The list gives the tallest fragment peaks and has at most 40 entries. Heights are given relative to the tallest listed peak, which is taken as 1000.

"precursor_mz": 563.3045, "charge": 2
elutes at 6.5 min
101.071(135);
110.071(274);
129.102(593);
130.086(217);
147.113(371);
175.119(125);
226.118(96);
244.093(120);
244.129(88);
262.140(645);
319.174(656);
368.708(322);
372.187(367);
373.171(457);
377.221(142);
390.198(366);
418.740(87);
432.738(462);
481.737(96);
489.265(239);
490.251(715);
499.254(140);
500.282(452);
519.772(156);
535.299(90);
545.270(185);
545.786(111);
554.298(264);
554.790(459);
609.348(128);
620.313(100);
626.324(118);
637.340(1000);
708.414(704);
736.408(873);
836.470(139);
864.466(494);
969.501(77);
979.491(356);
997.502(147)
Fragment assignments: 147.113 y1 +K, 262.140 y2 +D, 390.198 y3 +Q, 489.265 y4 +V, 626.324 y5 +H, 969.501 y8 +LTE, 500.282 b4, 637.340 b5 +H, 319.174 b5(2+), 736.408 b6 +V, 368.708 b6(2+), 864.466 b7 +Q, 432.738 b7(2+), 979.491 b8 +D, 490.251 b8(2+), 129.102 y1-18, 130.086 y1-17, 244.129 y2-18, 372.187 y3-18, 373.171 y3-17, 620.313 b5-17, 481.737 b8-17(2+), 609.348 a5, 708.414 a6, 836.470 a7, 554.298 p-18(2+), 554.790 p-17(2+), 244.093 int. QD, 101.071 immonium Q, 110.071 immonium H
Proposed sequence: RLTEHVQDK
Chance of being right: 0.99
Modifications: none; Formula: C47H80N16O16; Explained intensity: 90%; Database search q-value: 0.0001; Observed mass: 1124.594 Da

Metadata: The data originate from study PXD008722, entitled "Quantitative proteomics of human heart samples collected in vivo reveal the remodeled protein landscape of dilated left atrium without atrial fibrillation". Sample from Homo sapiens. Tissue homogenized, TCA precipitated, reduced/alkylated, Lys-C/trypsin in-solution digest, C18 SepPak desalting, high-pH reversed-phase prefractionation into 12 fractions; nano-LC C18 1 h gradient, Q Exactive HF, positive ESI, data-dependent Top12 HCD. Protease used: trypsin. Fragmentation was carried out by HCD.